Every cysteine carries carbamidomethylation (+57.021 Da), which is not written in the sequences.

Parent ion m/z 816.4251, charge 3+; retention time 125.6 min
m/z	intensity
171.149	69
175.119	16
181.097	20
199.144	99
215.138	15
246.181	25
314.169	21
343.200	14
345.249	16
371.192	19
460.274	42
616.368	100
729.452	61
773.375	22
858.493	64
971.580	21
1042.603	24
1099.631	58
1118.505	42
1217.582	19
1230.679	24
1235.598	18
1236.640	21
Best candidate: VVMTGAMTPTEVMGALELGVDVVK - near certain, 99%
Mods: none | Precursor mass error: +0.5 ppm | Intensity explained: 87% | Cleavages seen: 12 of 23 | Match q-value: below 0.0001
Fragment annotation: y2+ +VK = 246.181; y3+ +V = 345.249; y4+ +D = 460.274; y6+ +GV = 616.368; y7+ +L = 729.452; y8+ +E = 858.493; y9+ +L = 971.580; y10+ +A = 1042.603; y11+ +G = 1099.631; y12+ +M = 1230.679; b2+ +VV = 199.144; b11+ = 1118.505; b12+ +V = 1217.582; b8-H2O+ = 773.375; a2+ = 171.149; int ALE = 314.169; int GALE = 371.192

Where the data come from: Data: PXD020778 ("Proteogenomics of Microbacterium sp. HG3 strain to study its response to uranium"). Species: Microbacterium sp. Sample conditions: strain: HG3. Proteins were digested with trypsin. The instrument in this experiment was Q Exactive HF.